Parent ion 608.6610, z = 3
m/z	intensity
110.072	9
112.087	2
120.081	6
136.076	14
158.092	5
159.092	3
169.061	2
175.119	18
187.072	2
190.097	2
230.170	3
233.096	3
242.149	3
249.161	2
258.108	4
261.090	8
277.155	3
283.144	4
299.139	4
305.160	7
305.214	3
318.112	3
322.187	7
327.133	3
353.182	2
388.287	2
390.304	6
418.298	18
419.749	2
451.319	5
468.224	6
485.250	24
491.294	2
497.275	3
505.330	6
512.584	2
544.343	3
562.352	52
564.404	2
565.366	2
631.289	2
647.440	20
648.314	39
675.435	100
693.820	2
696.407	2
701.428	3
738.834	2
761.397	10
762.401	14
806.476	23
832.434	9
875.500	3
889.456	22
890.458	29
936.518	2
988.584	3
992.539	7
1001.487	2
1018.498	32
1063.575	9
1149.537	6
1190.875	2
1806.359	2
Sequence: (tmtpro)-ISGLMEGALYYFR
Confidence: 99%
Error: -0.0 ppm | Matched intensity: 82% | Backbone bonds with an ion: 12 of 12 | Protein match: Titin (TTN, A0A9F5I8Y1) | Location: 28892-28904 | Species: Python bivittatus | Stretches of unproven order: none
Peak labels: immonium R-NH3 = 112.087, immonium F = 120.081, immonium Y = 136.076, y1-NH3 = 158.092, int(EG-H2O) = 169.061, y1 = 175.119, int(EG) = 187.072, int(ME-CO) = 233.096, int(GAL) = 242.149, int(LY-CO) = 249.161, int(EGA) = 258.108, int(ME) = 261.090, int(LY) = 277.155, int(YY-CO) = 299.139, y2-NH3 = 305.160, cleaved tag = 305.214, int(MEG) = 318.112, y2 = 322.187, int(YY) = 327.133, a1 = 390.304, b1 = 418.298, y3-NH3 = 468.224, y3 = 485.250, b2 = 505.330, b3-H2O = 544.343, b3 = 562.352, y4-NH3 = 631.289, a4 = 647.440, y4 = 648.314, b4 = 675.435, y5 = 761.397, b5 = 806.476, y6 = 832.434, y7 = 889.456, b7 = 992.539, y8 = 1018.498, b8 = 1063.575, y9 = 1149.537

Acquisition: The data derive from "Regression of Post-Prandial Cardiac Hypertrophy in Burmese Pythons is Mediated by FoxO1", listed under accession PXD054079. The sample material stems from Python bivittatus. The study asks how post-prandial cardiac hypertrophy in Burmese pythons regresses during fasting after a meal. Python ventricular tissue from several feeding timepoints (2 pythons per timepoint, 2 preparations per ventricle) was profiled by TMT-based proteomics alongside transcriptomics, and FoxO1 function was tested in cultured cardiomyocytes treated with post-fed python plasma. Conditions of this sample: material: heart ventricle tissue; mixed: pooled feeding timepoints (TMT multiplex). Enzyme used for proteolysis: trypsin. The measurements were made on Q Exactive HF-X. Fragments with a clear isotope pattern were recalculated as singly charged ions.